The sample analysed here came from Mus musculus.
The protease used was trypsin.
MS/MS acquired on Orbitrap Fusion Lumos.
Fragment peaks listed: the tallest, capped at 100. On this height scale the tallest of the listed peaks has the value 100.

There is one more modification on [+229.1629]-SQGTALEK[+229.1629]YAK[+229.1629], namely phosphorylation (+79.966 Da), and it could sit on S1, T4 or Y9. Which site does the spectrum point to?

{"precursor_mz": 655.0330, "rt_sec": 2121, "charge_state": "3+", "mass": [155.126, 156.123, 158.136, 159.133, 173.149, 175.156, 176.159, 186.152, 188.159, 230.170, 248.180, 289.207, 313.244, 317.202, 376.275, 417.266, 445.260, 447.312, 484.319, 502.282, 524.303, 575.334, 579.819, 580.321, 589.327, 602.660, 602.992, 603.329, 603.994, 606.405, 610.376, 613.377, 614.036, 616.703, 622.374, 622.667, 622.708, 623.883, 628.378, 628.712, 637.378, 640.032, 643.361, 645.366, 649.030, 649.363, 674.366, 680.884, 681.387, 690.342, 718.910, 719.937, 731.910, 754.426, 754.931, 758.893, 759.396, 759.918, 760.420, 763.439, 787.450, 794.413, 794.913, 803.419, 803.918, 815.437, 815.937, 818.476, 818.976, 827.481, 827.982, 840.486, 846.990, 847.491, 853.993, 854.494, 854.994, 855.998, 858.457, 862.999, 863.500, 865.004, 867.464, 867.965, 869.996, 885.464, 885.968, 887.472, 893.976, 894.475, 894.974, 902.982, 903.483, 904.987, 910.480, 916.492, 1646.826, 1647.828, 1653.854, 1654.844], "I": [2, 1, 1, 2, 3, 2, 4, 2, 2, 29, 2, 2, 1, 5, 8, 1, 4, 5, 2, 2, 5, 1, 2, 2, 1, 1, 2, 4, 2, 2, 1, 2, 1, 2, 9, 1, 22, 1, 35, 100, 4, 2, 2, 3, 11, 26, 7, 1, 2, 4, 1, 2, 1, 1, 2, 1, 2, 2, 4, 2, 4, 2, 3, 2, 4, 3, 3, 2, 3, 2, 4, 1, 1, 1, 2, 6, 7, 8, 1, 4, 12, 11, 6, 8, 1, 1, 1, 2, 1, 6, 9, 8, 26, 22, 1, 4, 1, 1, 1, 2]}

The ions y4²⁺ at 524.303, b4 at 603.329 and b5 at 674.366 fit Y9 and not T4. Modification at Y9 explains b1 at 317.202, y4²⁺ at 524.303 and b5 at 674.366; modification at S1 does not. The peptide is [+229.1629]-SQGTALEK[+229.1629]Y[+79.9663]AK[+229.1629], with the modification on Y9.

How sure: 0.99
Peak identities:
cleaved tag 230.170
a1 289.207
b1 317.202
y1 376.275
a2 417.266
b2 445.260
y2 447.312
b3 502.282
y4²⁺ 524.303
a4 575.334
y5-H2O²⁺ 579.819
y5-H2O²⁺ 13C 580.321
b4 603.329
prec-H3PO4³⁺ 622.374
b8-H2O²⁺ 628.378
b8²⁺ 637.378
y6²⁺ 645.366
prec-H2O³⁺ 649.030
prec-NH3³⁺ 649.363
b5 674.366
y7²⁺ 680.884
y7²⁺ 13C 681.387
y3 690.342
b9²⁺ 758.893
b9²⁺ 13C 759.396
y9²⁺ 759.918
b6 787.450
b10²⁺ 794.413
b10²⁺ 13C 794.913
y10-NH3²⁺ 815.437
y10-NH3²⁺ 13C 815.937
b7 916.492